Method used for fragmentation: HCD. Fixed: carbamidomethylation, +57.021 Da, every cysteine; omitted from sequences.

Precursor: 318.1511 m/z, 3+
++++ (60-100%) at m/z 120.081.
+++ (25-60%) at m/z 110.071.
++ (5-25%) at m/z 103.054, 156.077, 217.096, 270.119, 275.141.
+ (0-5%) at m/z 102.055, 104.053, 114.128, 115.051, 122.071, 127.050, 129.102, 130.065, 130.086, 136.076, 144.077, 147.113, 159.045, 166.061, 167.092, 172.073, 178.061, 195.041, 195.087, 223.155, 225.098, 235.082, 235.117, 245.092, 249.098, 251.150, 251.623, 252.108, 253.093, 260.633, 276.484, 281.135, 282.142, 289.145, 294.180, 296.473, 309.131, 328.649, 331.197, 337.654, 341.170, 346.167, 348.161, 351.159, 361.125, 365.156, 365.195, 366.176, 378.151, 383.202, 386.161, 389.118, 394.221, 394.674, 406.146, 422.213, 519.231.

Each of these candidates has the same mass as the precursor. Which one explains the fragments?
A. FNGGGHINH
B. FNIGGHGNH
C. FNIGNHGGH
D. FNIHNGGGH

A.

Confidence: 99%
Peak assignments:
Imm-H 110.071
internal GG 115.051
Imm-F 120.081
y2-NH3^2 127.050
internal NG-CO 144.077
y1 156.077
internal GH-CO 167.092
internal NG 172.073
internal GH 195.087
internal HI-CO 223.155
b2-NH3 245.092
internal HI 251.150
y2-H2O 252.108
y2-NH3 253.093
y4^2 260.633
y2 270.119
y5^2 289.145
internal GGGH 309.131
y7-NH3^2 337.654
y7^2 346.167
y3-NH3 366.176
y3 383.202
y8-NH3^2 394.674
internal GHIN 422.213